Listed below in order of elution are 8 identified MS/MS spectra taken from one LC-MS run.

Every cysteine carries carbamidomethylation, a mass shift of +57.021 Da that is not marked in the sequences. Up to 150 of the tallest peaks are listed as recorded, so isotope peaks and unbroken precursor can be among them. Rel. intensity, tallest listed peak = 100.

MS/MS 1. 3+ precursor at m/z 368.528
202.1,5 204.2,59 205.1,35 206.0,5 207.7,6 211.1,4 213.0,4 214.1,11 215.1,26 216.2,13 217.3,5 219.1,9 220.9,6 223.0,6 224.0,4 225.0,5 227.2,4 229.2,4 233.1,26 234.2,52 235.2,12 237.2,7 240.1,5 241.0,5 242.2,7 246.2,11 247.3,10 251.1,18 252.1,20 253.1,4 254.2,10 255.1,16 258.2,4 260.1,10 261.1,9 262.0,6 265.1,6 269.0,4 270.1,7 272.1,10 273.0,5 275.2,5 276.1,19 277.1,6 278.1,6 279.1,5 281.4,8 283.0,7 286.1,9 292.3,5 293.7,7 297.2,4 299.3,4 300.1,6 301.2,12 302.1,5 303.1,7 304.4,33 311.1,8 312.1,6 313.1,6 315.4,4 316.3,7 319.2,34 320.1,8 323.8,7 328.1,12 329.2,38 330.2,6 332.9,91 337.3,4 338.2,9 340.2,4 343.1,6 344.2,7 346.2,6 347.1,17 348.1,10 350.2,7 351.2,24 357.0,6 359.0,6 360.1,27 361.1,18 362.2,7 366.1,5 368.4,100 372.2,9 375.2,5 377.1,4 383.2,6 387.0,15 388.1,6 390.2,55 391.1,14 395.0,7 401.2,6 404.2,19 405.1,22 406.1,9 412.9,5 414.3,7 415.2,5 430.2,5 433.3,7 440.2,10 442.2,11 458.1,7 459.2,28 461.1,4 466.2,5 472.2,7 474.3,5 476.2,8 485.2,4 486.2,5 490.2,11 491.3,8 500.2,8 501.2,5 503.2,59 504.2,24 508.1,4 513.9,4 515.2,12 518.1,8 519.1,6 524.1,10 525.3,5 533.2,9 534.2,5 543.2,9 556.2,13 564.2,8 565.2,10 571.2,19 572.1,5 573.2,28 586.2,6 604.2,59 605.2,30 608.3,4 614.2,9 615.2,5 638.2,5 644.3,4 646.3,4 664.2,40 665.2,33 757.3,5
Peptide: GDRLEEGISK [highly likely]
PTMs: none
Share of listed intensity explained: 11%
Annotation: 234.2 y2 | 329.2 b3 | 404.2 y4 | 571.2 b5 | 347.1 y3 | 301.2 a3 | 442.2 b4 | 524.1 y9²⁺ | 286.1 b5²⁺ | 533.2 y5 | 572.1 b5 iso1 | 757.3 b7

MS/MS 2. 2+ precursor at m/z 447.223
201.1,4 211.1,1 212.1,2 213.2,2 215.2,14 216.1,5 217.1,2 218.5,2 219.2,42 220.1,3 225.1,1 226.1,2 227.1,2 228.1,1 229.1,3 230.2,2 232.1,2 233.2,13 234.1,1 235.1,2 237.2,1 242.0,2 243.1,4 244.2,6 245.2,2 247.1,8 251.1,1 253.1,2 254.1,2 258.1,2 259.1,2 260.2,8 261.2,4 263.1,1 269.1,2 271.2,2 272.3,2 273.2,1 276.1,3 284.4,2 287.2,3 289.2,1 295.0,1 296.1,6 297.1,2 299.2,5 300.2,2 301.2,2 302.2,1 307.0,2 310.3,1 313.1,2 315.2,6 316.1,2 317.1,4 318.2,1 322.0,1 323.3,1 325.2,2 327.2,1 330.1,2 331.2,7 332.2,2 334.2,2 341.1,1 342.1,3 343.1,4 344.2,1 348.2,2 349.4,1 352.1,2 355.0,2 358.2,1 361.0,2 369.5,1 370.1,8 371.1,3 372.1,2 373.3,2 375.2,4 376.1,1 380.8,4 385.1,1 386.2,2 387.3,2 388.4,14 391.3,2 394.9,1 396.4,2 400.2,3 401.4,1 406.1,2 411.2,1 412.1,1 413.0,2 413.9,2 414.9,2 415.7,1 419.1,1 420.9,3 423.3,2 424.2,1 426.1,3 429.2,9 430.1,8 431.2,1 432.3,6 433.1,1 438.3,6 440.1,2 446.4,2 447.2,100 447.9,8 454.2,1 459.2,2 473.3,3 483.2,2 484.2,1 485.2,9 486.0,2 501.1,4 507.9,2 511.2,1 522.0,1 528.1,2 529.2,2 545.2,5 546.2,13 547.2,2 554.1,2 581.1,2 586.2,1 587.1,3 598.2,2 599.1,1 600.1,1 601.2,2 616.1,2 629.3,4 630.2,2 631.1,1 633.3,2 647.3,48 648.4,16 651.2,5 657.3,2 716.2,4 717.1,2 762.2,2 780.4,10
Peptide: DMTNTAIK [highly likely]
PTMs: none
Share of listed intensity explained: 26%
Annotation: 647.3 y6 | 219.2 a2 | 648.4 y6 iso1 | 546.2 b5-NH3 or y5 | 260.2 y2 | 247.1 b2 | 331.2 y3 | 438.3 p-H2O²⁺ | 432.3 y4 | 545.2 b5-H2O | 330.1 b3-H2O | 433.1 y4 iso1

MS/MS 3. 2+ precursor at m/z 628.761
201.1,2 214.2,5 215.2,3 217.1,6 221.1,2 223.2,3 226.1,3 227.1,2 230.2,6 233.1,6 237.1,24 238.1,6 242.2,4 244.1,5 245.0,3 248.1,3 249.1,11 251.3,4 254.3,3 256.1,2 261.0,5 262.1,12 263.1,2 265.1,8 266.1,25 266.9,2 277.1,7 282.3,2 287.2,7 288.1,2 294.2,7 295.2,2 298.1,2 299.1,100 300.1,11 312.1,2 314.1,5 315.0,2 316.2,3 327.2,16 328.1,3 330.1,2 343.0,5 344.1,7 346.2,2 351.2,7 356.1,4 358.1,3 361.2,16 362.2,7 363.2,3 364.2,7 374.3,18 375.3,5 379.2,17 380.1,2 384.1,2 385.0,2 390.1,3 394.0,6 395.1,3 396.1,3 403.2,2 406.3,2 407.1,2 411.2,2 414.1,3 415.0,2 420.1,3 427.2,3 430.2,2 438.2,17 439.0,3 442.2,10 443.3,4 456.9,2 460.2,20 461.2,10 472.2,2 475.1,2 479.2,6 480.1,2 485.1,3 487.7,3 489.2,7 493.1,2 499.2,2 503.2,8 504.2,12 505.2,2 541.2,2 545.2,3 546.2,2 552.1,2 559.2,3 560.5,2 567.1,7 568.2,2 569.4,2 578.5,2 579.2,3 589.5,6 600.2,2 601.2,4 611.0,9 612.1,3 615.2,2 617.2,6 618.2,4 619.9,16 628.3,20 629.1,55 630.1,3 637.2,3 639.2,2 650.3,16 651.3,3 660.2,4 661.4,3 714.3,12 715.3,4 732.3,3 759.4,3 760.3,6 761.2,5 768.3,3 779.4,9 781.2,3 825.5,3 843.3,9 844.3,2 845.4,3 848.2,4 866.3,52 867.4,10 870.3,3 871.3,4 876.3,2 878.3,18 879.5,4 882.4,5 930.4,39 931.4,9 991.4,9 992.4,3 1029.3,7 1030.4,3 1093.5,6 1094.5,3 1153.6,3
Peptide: YYSEFESGM[Oxidation]K [almost certain]
PTMs: oxidation on M9
Share of listed intensity explained: 27%
Annotation: 299.1 a2 | 930.4 y8 | 878.3 a7 | 438.2 y4 | 619.9 p-H2O²⁺ | 327.2 b2 | 714.3 y6 | 931.4 y8 iso1 | 843.3 y7 | 351.2 y3 | 294.2 y2 | 1093.5 y9 | 715.3 y6 iso1 | 396.1 b3-H2O | 414.1 b3 | 1094.5 y9 iso1 | 439.0 y4 iso1 | 844.3 y7 iso1

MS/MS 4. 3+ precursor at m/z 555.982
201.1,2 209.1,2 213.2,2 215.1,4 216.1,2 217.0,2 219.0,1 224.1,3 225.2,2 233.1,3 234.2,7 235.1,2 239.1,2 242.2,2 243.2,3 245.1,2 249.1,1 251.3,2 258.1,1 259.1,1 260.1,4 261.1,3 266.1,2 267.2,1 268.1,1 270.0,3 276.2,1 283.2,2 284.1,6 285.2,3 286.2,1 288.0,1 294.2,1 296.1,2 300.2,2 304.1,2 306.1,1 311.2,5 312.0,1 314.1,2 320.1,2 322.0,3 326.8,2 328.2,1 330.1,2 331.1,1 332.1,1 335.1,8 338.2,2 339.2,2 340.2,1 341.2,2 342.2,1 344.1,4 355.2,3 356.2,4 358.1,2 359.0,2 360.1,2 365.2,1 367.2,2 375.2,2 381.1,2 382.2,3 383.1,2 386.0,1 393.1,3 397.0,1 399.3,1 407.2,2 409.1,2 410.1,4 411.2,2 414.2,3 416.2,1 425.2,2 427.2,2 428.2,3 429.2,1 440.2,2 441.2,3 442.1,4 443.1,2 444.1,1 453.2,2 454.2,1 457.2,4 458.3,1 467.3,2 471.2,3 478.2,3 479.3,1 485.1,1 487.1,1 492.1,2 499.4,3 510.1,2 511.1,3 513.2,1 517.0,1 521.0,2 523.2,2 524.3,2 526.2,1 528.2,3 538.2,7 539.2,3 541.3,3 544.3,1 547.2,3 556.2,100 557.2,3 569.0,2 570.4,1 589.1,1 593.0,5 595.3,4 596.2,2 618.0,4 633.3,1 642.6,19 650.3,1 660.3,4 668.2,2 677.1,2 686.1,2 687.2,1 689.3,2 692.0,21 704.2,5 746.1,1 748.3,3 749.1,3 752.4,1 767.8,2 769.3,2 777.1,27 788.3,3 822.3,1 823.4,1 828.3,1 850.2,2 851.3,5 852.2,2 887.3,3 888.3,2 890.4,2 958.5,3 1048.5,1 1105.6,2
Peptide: IGIVVGRFNDFITSK [almost certain]
PTMs: none
Share of listed intensity explained: 22%
Annotation: 777.1 y14²⁺ | 692.0 y12²⁺ | 642.6 y11²⁺ | 335.1 y3 | 234.2 y2 | 284.1 b3 | 593.0 y10²⁺ | 595.3 y5 | 748.3 y13²⁺ | 339.2 b7-H2O²⁺ | 596.2 y5 iso1 | 266.1 b3-H2O | 365.2 b4-H2O

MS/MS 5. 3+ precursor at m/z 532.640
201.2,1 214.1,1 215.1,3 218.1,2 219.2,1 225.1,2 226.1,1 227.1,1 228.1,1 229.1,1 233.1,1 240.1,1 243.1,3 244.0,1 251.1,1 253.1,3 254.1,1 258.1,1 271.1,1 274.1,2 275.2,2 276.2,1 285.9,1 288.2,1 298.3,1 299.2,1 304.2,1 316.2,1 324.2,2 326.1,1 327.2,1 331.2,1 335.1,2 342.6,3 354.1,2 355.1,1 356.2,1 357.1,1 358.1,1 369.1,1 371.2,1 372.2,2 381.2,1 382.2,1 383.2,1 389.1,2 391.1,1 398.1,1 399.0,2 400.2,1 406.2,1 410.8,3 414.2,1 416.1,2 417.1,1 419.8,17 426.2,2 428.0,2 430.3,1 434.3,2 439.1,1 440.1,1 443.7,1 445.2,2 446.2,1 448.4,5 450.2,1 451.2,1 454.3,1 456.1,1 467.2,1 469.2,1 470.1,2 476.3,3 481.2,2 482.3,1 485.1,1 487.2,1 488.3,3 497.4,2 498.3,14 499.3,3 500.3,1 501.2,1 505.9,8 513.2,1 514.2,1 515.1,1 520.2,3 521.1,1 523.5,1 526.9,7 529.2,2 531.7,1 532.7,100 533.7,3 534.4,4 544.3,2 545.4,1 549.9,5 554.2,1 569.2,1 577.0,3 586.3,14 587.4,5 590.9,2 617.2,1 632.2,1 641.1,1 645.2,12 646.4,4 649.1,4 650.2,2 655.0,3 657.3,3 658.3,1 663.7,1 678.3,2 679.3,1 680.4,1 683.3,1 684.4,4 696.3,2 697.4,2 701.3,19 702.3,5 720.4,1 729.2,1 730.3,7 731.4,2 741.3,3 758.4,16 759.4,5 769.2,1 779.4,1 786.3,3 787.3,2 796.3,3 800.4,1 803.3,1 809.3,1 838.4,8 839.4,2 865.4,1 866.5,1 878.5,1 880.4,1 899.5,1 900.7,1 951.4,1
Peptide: RLLDFLHDGIQIR [almost certain]
PTMs: none
Share of listed intensity explained: 36%
Annotation: 701.3 y6 | 419.8 y7²⁺ | 758.4 b6 | 498.3 b4 | 586.3 y5 | 645.2 b5 | 838.4 y7 | 505.9 b8²⁺ | 526.9 p-H2O³⁺ | 448.4 b7²⁺ | 759.4 b6 iso1 | 549.9 y9²⁺ | 587.4 y5 iso1 | 646.4 b5 iso1 | 476.3 y8²⁺ | 253.1 b2-NH3 | 499.3 b4 iso1 | 416.1 y3 | 839.4 y7 iso1 | 590.9 b10²⁺ | 481.2 b4-NH3 | 529.2 y4 | 951.4 y8 | 383.2 b3

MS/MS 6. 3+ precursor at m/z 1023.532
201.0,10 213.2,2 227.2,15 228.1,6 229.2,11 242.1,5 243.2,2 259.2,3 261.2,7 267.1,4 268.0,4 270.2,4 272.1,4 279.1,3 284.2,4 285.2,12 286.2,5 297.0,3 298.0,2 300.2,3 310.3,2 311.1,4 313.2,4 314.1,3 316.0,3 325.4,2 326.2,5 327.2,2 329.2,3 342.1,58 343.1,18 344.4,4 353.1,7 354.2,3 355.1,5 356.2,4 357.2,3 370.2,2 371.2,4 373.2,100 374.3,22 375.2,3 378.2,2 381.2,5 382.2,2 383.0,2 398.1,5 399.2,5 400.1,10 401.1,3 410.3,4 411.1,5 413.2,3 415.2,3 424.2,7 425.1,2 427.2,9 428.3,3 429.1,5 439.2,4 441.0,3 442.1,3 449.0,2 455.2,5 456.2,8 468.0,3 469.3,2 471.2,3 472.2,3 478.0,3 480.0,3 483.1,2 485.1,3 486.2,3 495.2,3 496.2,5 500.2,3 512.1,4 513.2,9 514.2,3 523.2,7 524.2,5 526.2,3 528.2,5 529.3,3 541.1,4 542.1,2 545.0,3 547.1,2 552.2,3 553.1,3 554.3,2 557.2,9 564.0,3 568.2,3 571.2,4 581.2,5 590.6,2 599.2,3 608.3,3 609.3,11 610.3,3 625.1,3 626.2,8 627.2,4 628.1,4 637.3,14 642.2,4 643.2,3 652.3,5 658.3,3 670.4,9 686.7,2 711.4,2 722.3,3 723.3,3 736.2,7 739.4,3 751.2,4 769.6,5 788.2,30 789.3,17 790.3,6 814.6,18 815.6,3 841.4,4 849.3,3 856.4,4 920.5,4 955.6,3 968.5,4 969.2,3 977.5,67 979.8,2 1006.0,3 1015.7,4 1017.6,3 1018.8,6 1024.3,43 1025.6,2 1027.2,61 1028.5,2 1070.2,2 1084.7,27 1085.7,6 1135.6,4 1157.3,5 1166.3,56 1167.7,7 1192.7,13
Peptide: ILDINGLYDVPVEPVRGTLTDHYDPTR [highly likely]
PTMs: none
Share of listed intensity explained: 28%
Annotation: 373.2 y3 | 342.1 b3 | 788.2 y6 | 374.3 y3 iso1 | 814.6 y14²⁺ | 789.3 y6 iso1 | 227.2 b2 | 285.2 b5²⁺ | 609.3 b6-NH3 | 427.2 a4 | 626.2 b6 | 455.2 b4 | 627.2 b6 iso1 | 739.4 b7 | 610.3 b6-NH3 iso1

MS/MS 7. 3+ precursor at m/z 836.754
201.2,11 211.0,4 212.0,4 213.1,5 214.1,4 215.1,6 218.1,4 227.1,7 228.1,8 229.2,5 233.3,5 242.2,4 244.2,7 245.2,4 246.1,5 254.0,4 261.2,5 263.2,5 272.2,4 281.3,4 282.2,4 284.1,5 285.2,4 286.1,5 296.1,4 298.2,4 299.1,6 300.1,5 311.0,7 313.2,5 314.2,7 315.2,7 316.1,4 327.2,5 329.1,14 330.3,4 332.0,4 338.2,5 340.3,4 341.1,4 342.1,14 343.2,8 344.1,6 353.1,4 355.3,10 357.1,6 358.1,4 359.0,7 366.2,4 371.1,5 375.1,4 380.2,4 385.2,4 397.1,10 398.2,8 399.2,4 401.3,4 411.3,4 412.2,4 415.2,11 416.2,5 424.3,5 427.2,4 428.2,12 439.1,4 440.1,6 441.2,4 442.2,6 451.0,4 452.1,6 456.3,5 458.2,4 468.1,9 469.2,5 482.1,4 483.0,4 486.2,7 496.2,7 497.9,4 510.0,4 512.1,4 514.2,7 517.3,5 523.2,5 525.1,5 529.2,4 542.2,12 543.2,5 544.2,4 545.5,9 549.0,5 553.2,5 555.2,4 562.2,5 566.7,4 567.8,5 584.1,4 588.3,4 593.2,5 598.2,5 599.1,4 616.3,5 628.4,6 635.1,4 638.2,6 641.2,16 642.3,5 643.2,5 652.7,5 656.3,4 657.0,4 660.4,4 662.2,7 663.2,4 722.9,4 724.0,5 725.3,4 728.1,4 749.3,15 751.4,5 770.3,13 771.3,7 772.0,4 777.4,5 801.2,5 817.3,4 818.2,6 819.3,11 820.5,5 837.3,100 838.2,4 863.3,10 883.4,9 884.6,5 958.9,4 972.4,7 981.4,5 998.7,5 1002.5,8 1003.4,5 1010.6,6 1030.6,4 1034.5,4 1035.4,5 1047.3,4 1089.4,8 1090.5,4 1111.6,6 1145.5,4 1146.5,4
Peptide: EAVDVFPNSVAAYDFLEVNVPRG [almost certain]
PTMs: none
Share of listed intensity explained: 14%
Annotation: 641.2 y6 | 329.1 y3 | 770.3 y7 | 542.2 y5 | 428.2 y4 | 415.2 b4 | 819.3 y15²⁺ | 883.4 y8 | 514.2 b5 | 771.3 y7 iso1 | 642.3 y6 iso1 | 543.2 y5 iso1 | 1030.6 y9 | 1145.5 y10

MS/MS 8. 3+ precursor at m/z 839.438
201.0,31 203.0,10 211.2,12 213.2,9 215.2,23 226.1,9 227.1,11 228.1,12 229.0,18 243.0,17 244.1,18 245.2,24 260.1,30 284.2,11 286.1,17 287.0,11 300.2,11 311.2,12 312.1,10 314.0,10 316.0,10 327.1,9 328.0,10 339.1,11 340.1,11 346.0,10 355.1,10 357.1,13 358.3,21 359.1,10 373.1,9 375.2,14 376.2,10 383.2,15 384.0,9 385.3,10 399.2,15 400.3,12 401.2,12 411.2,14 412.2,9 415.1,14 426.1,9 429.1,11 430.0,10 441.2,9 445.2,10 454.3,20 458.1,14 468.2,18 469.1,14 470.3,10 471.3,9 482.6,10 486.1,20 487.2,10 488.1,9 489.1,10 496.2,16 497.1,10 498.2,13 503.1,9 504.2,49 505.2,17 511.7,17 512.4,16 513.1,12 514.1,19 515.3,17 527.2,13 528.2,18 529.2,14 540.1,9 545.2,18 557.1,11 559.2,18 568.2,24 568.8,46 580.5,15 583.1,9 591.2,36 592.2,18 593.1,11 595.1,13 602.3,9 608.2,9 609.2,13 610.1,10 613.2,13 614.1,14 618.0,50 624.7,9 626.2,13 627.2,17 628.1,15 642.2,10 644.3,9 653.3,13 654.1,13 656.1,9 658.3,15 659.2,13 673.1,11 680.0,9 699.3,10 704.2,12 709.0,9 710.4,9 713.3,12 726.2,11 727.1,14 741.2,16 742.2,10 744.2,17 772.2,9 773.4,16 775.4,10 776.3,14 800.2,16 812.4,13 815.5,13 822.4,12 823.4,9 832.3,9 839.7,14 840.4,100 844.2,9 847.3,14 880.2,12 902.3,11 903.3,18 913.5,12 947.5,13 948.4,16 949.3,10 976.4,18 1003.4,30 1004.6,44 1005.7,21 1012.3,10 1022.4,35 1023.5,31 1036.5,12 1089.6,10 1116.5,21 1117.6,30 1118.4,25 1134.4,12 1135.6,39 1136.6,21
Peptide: EVDGIILGTLENEWDQISPFLK [highly likely]
PTMs: none
Share of listed intensity explained: 12%
Annotation: 504.2 y4 | 591.2 y5 | 201.0 a2 | 260.1 y2 | 514.1 b5 | 592.2 y5 iso1 | 229.0 b2 | 627.2 b6 | 505.2 y4 iso1 | 947.5 y8 | 704.2 y6 | 316.0 a3 | 832.3 y7

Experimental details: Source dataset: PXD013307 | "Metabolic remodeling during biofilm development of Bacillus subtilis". Sample origin: Bacillus subtilis subsp. subtilis NCIB 3610 = ATCC 6051 = DSM 10. Sample conditions: strain: NCIB 3610; material: pellicle biofilm cells; time: 28 h. The proteins had been digested by trypsin. Fragmentation | HCD. Low-resolution MS/MS; allow 0.5 m/z on fragment masses.